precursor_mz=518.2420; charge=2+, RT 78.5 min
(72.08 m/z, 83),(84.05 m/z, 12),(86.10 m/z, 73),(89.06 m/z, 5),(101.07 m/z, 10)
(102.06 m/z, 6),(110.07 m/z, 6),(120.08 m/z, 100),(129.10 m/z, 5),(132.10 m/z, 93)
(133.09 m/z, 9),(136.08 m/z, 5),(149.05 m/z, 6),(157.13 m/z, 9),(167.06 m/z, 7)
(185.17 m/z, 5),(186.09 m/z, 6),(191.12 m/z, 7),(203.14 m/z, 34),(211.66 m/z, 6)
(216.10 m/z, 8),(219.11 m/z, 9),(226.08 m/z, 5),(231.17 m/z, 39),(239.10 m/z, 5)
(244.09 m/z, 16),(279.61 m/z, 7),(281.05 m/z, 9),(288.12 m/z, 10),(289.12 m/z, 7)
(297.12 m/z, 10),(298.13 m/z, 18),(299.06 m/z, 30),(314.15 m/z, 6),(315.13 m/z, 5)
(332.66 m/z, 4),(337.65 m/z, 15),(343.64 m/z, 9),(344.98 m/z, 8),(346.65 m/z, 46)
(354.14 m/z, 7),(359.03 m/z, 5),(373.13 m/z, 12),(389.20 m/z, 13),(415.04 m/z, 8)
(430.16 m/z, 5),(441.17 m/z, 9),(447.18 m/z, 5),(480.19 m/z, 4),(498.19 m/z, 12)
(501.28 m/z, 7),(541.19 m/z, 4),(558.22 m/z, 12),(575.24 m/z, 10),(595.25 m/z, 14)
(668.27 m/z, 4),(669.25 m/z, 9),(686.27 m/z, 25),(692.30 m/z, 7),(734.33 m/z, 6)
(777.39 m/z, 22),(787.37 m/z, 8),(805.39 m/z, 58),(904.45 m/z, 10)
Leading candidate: NEEGQQFAL
Chance of being right: 0.99
Formula: C44H66N12O17 | Theoretical neutral mass: 1034.4669 Da | Error: +2.5 ppm | Matched intensity: 44% | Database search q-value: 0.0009 | From protein: Serine/threonine-protein kinase RIO2 (RIOK2, Q9BVS4) | Location: 114-122 | Stretches of unproven order: N1-E2
Ions assigned:
(72.08 m/z, 83) "?",(84.05 m/z, 12) "immonium E-H2O",(86.10 m/z, 73) "immonium L/I",(89.06 m/z, 5) "?",(101.07 m/z, 10) "immonium Q"
(102.06 m/z, 6) "immonium E",(110.07 m/z, 6) "?",(120.08 m/z, 100) "immonium F",(129.10 m/z, 5) "?",(132.10 m/z, 93) "y1"
(133.09 m/z, 9) "?",(136.08 m/z, 5) "?",(149.05 m/z, 6) "?",(157.13 m/z, 9) "?",(167.06 m/z, 7) "?"
(185.17 m/z, 5) "?",(186.09 m/z, 6) "?",(191.12 m/z, 7) "?",(203.14 m/z, 34) "y2",(211.66 m/z, 6) "?"
(216.10 m/z, 8) "a2",(219.11 m/z, 9) "?",(226.08 m/z, 5) "b2-H2O",(231.17 m/z, 39) "?",(239.10 m/z, 5) "?"
(244.09 m/z, 16) "b2",(279.61 m/z, 7) "?",(281.05 m/z, 9) "?",(288.12 m/z, 10) "?",(289.12 m/z, 7) "?"
(297.12 m/z, 10) "EGQ-H2O internal",(298.13 m/z, 18) "?",(299.06 m/z, 30) "?",(314.15 m/z, 6) "GQQ internal",(315.13 m/z, 5) "EGQ internal"
(332.66 m/z, 4) "?",(337.65 m/z, 15) "?",(343.64 m/z, 9) "?",(344.98 m/z, 8) "?",(346.65 m/z, 46) "?"
(354.14 m/z, 7) "?",(359.03 m/z, 5) "?",(373.13 m/z, 12) "b3",(389.20 m/z, 13) "?",(415.04 m/z, 8) "?"
(430.16 m/z, 5) "b4",(441.17 m/z, 9) "?",(447.18 m/z, 5) "?",(480.19 m/z, 4) "?",(498.19 m/z, 12) "?"
(501.28 m/z, 7) "?",(541.19 m/z, 4) "b5-NH3",(558.22 m/z, 12) "b5",(575.24 m/z, 10) "?",(595.25 m/z, 14) "?"
(668.27 m/z, 4) "b6-H2O",(669.25 m/z, 9) "b6-NH3",(686.27 m/z, 25) "b6",(692.30 m/z, 7) "?",(734.33 m/z, 6) "?"
(777.39 m/z, 22) "?",(787.37 m/z, 8) "?",(805.39 m/z, 58) "?",(904.45 m/z, 10) "?"

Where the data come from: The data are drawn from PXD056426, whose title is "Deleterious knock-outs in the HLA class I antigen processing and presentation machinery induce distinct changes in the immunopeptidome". This one is from Homo sapiens. Sample details: strain: HAP1; material: cultured cells; extract: HLA class I immunopeptides (W6/32 immunoprecipitation). The peptides went into the measurement without being digested by a protease. Recorded with HCD fragmentation (instrument: Q Exactive HF).